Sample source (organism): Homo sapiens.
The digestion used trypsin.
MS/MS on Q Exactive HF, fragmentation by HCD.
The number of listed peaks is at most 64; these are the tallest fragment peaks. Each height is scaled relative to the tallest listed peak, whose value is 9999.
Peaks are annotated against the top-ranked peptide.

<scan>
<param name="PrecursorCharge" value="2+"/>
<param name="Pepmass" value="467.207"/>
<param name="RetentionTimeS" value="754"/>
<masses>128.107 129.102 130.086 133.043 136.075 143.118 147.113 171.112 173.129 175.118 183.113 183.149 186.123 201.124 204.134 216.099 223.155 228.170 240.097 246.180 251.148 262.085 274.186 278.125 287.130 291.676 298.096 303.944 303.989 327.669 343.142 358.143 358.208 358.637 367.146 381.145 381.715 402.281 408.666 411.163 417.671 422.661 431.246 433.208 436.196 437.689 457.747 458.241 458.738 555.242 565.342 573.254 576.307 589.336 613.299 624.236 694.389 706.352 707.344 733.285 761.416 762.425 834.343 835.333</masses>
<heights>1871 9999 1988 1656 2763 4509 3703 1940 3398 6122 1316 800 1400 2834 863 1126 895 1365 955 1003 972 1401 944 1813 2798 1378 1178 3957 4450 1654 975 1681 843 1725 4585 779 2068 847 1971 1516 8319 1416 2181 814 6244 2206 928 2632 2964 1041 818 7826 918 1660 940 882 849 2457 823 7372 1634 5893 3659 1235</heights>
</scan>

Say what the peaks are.
175.118 (y1 +R) | 436.196 (y3 +TC(cam)) | 573.254 (y4 +H) | 287.130 (y4++) | 733.285 (y5 +C(cam)) | 367.146 (y5++) | 417.671 (y6++ +T) | 201.124 (b2 +VT) | 555.242 (y4-H2O) | 278.125 (y4-H2O++) | 358.143 (y5-H2O++) | 358.637 (y5-NH3++) | 408.666 (y6-H2O++) | 183.113 (b2-H2O) | 343.142 (b3-H2O) | 173.129 (a2) | 262.085 (internal TC(cam)) | 298.096 (internal C(cam)H) | 133.043 (immonium C(cam))

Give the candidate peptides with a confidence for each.
VTC(cam)HTC(cam)R (firm, 98%)

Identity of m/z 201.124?
At m/z 201.124: b2, corresponding to the first 2 residues (VT), charge 1+.

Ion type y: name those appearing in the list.
y1, y3, y4, y5 and y6.

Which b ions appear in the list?
b2.